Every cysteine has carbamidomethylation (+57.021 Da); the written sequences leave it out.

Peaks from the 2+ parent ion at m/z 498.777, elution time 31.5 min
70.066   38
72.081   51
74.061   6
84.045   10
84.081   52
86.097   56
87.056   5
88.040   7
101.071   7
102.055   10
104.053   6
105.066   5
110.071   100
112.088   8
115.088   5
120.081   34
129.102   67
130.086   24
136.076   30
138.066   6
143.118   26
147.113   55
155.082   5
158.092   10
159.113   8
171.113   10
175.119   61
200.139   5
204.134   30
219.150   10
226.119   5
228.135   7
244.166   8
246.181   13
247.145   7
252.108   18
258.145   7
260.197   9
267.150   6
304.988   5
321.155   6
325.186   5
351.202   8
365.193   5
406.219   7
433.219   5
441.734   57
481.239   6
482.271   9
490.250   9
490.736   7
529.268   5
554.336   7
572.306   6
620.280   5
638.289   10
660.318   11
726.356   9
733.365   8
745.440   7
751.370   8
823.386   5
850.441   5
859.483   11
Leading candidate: HVQEKDLK
P(correct): 0.50
Close rivals: HGLGEDLKK (prob. 0.10); HGESVNLLK (prob. 0.05); anything else (prob. 0.35)
Another sequence also explains some of the peaks.
Observed mass: 995.539 Da
Annotation, taking the likeliest candidate:
  72.081 Imm-V
  84.045 Imm-E-H2O
  84.081 Imm-K-NH3
  86.097 Imm-L/I
  88.040 Imm-D
  101.071 Imm-Q
  102.055 Imm-E
  110.071 Imm-H
  129.102 y1-H2O
  130.086 y1-NH3
  147.113 y1
  260.197 y2
  365.193 b3
  850.441 b7
  859.483 y7

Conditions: Protein digestion was performed with trypsin. The instrument in this experiment was Q Exactive HF-X; ions were fragmented by HCD.